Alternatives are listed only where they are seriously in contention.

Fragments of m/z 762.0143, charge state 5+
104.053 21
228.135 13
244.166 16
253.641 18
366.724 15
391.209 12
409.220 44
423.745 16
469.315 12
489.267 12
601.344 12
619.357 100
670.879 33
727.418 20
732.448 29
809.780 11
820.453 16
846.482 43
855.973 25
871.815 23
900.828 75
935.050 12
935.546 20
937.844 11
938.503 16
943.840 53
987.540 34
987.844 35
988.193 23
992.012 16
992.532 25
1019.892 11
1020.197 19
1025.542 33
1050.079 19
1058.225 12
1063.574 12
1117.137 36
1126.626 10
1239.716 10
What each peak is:
| m/z | ion |
|---|---|
| 244.166 | y2 +PK |
| 469.315 | y4 +PK |
| 1126.626 | y10 |
| 1239.716 | y11 +L |
| 670.879 | y12^2 +T |
| 727.418 | y13^2 +I |
| 820.453 | y15^2 +DA |
| 855.973 | y16^2 +A |
| 1117.137 | y21^2 |
| 809.780 | y23^3 +GH |
| 871.815 | y25^3 +SV |
| 900.828 | y26^3 +S |
| 943.840 | y27^3 +E |
| 987.540 | y28^3 +M |
| 1025.542 | y29^3 +N |
| 409.220 | b4 |
| 253.641 | b5^2 +P |
| 619.357 | b6 +I |
| 732.448 | b7 +L |
| 366.724 | b7^2 |
| 846.482 | b8 +N |
| 423.745 | b8^2 |
| 489.267 | b9^2 +M |
| 992.012 | b19^2 |
| 391.209 | b4-H2O |
| 601.344 | b6-H2O |
| 228.135 | internal LN |
| 104.053 | M immonium |
Possible peptides:
1. HATVPILNMESSVGHPLQALADAITLAENNTKPKPK	99%
Mods: none | Elemental formula: C167H277N47O52S | Theoretical neutral mass: 3805.0196 Da | Intensity explained: 78% | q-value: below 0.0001 | Protein's organism: Cellulophaga lytica

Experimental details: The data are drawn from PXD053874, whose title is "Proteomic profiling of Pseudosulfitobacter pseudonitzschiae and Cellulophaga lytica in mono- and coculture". The study's record names Cellulophaga lytica and Pseudosulfitobacter pseudonitzschiae. The digesting enzyme was trypsin. For these measurements the instrument was Orbitrap Exploris 480 and fragmentation was done by HCD.